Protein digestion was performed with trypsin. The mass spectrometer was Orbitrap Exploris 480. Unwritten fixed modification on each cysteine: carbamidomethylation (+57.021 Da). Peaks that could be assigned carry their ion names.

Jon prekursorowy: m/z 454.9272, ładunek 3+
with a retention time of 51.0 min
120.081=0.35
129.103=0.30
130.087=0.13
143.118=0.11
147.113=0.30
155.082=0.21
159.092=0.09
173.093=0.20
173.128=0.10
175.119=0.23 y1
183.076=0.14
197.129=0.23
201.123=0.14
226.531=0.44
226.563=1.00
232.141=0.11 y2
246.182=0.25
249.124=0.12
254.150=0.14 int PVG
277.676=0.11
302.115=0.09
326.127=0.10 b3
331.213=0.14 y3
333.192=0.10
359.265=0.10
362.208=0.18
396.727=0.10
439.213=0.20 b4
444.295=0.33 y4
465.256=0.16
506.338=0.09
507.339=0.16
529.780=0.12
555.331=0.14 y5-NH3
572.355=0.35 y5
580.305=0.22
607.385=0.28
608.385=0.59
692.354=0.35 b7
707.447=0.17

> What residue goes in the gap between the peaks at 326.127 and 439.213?
Gap: 113.086 | Match: leucine or isoleucine (L/I) | Residue mass: 113.084

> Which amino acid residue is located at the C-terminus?
Arginine, R.

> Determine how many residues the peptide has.
13 residues in total.

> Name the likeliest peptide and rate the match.
MHGLPVGVQIVGR (firm)